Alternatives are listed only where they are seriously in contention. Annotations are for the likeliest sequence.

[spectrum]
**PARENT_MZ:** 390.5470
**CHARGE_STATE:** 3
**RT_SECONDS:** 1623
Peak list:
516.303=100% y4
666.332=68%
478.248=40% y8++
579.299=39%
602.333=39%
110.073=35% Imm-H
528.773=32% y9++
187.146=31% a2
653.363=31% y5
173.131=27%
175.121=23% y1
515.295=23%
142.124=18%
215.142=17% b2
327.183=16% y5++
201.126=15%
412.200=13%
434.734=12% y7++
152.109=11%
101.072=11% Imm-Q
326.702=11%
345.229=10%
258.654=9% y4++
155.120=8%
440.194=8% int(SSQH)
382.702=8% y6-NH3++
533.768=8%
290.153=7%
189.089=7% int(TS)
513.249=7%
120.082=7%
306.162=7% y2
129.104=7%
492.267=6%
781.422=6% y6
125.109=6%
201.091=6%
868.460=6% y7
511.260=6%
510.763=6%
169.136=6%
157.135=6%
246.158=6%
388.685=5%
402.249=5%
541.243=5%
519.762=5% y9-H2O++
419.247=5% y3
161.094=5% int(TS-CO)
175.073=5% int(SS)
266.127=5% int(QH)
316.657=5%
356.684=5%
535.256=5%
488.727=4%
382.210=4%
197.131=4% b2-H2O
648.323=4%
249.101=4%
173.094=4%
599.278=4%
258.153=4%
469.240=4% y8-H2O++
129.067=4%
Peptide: LTSSQHPIMR - 99%
Molecular formula: C49H84N16O15S
Calculated mass: 1168.6023 Da
Error: +14.4 ppm
Share of listed intensity explained: 50%
Cleavages seen: 9 of 9
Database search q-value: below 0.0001
Measured neutral mass: 1168.619 Da
Residues the ladder does not order: none
Another precursor seems to contribute: ISSM(+15.99)VAR, 2+, precursor 390.21. Ions: 201.126 b2, 246.158 y2, 345.229 y3, 492.267 y4, 579.299 y5, 666.332 y6

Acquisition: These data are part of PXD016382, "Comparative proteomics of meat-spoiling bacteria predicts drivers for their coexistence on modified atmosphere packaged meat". Conditions of this sample: material: bacterial cells; medium: meat simulation medium; time: exponential growth phase. The peptides result from digestion with trypsin. Acquisition details: instrument Q Exactive HF-X, fragmentation HCD.